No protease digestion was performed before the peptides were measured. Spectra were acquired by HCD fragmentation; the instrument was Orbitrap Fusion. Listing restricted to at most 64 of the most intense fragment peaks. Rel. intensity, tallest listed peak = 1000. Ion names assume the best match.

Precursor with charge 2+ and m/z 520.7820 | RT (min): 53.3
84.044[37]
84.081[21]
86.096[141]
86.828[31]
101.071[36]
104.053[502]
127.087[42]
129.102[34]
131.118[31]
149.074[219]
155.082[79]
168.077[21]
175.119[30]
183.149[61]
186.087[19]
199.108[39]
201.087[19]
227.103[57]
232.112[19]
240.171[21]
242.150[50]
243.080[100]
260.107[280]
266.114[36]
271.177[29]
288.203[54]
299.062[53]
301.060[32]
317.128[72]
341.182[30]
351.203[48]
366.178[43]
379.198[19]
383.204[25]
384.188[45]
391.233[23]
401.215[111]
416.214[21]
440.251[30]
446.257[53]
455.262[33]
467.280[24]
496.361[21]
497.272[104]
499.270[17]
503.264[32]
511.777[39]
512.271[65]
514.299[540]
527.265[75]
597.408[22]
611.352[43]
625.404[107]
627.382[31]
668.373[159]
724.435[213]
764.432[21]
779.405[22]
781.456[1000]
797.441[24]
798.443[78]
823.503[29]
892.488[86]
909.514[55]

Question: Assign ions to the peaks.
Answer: 84.044 [Imm-E-H2O], 86.096 [Imm-L/I], 101.071 [Imm-Q], 104.053 [Imm-M], 127.087 [internal GP-CO], 155.082 [internal GP], 186.087 [internal QG], 199.108 [internal PE-CO], 227.103 [internal PE], 232.112 [a2], 243.080 [b2-NH3], 260.107 [b2], 271.177 [y2-NH3], 288.203 [y2], 317.128 [b3], 383.204 [internal PER], 391.233 [y7^2], 446.257 [y8-H2O^2], 455.262 [y8^2], 497.272 [y4-NH3], 499.270 [a5], 511.777 [precursor-H2O^2], 512.271 [precursor-NH3^2], 514.299 [y4], 527.265 [b5], 627.382 [y5], 724.435 [y6], 764.432 [y7-NH3], 781.456 [y7], 892.488 [y8-NH3], 909.514 [y8]

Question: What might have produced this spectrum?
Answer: MQGPIPERI
Confidence: very high, 99%
Not ruled out: none

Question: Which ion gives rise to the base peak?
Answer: Identity of m/z 781.456: y7 - the last 7 residues (GPIPERI), charge 1+.

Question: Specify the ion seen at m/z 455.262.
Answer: Assignment for m/z 455.262: y8^2, i.e. the last 8 residues (QGPIPERI), charge 2+.

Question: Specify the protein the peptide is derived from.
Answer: Dual specificity mitogen-activated protein kinase kinase 7 (MAP2K7, O14733), residues 210 to 218.

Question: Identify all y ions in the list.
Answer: y2, y4, y5, y6, y7 and y8.